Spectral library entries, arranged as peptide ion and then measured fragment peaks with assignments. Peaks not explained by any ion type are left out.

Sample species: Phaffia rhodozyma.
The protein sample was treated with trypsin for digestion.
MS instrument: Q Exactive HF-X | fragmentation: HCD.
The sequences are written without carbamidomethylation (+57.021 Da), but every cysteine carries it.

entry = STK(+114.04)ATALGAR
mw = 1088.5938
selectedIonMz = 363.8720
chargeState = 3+
129.07 → 9 <internal GA>
145.10 → 4 <internal AT-28>
155.08 → 4 <internal AT-18>
158.09 → 13 <y1-17>
161.09 → 8 <a2>
171.08 → 6 <b2-18>
171.11 → 4 <internal LG>
173.09 → 5 <internal AT>
175.12 → 35 <y1>
189.09 → 12 <b2>
208.63 → 7 <y4(2+)>
229.13 → 4 <y2-17>
246.16 → 6 <y2>
286.15 → 9 <y3-17>
303.18 → 100 <y3>
314.18 → 4 <internal K(+114.04)A>
399.23 → 5 <y4-17>
415.23 → 4 <internal TK(+114.04)A>
416.26 → 46 <y4>
431.22 → 3 <b3>
487.30 → 24 <y5>
585.30 → 4 <b5-18>
588.35 → 10 <y6>
656.33 → 7 <b6-18>
659.38 → 7 <y7>
674.35 → 5 <b6>
Confidence: 0.99

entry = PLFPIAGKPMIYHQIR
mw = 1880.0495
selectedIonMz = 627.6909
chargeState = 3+
110.07 → 10 <immonium H>
120.08 → 18 <immonium F>
136.08 → 8 <immonium Y>
157.11 → 13 <y1-18>
175.12 → 12 <y1>
183.15 → 86 <a2>
186.12 → 14 <internal GK>
211.14 → 100 <b2>
217.13 → 7 <internal FP-28>
245.13 → 7 <internal FP>
257.16 → 14 <internal AGK>
270.19 → 10 <y2-18>
282.18 → 13 <internal PIA>
339.20 → 7 <internal PIAG>
358.21 → 18 <b3>
429.25 → 5 <internal FPIA>
467.30 → 15 <internal PIAGK>
508.62 → 12 <y13(3+)>
529.28 → 11 <y8(2+)>
553.32 → 6 <y4>
593.33 → 5 <y9(2+)>
657.36 → 13 <y11(2+)>
657.86 → 17 <y11(2+) 13C>
713.90 → 6 <y12(2+)>
714.41 → 9 <y12(2+) 13C>
716.38 → 15 <y5>
762.43 → 36 <y13(2+)>
829.47 → 5 <y6>
835.96 → 11 <y14(2+)>
836.47 → 13 <y14(2+) 13C>
960.50 → 6 <y7>
1057.56 → 74 <y8>
1242.68 → 6 <y10>
1313.72 → 9 <y11>
Confidence: 0.99

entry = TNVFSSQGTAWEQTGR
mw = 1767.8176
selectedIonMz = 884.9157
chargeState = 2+
120.08 → 10 <immonium F>
175.12 → 7 <y1>
216.10 → 100 <b2>
232.14 → 8 <y2>
315.17 → 57 <b3>
333.19 → 12 <y3>
461.25 → 12 <y4>
462.23 → 6 <b4>
590.29 → 24 <y5>
776.37 → 21 <y6>
847.41 → 22 <y7>
875.92 → 6 <precursor-18(2+)>
948.45 → 11 <y8>
1005.47 → 55 <y9>
1133.54 → 15 <y10>
1220.57 → 33 <y11>
1307.60 → 52 <y12>
1454.66 → 30 <y13>
1553.74 → 7 <y14>
Confidence: 0.99